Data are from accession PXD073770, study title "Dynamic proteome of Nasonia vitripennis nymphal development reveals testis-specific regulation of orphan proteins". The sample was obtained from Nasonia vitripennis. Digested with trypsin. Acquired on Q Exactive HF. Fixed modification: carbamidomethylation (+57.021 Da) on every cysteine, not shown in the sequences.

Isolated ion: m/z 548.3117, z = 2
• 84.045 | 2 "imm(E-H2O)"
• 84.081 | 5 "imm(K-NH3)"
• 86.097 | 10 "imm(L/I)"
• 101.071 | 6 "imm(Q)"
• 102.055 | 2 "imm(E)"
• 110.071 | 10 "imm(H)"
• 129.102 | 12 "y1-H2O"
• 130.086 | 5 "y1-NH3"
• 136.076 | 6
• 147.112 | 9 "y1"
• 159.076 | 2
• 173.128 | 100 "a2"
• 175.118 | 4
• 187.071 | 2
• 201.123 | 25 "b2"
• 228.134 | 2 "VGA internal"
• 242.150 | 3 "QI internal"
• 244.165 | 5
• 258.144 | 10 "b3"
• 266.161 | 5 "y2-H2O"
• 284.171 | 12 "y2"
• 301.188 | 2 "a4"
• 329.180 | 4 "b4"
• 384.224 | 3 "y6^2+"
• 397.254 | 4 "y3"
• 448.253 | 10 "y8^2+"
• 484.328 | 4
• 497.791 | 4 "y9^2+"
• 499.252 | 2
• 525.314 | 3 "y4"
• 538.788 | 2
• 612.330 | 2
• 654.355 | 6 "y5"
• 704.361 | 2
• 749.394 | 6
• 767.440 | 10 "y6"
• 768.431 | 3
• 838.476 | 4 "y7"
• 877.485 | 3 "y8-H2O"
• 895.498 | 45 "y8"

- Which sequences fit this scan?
  TVGALEQIHK (confidence 0.99)

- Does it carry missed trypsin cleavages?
  Missed cleavages: none.

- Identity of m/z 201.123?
  The peak at m/z 201.123 is the ion b2, which here means the first 2 residues (TV), charge 1+.

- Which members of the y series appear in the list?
  y1, y2, y3, y4, y5, y6, y7, y8 and y9.

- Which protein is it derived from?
  Trehalose-6-phosphate synthase (100120006, A0A7M7IZH9), residues 145 to 154.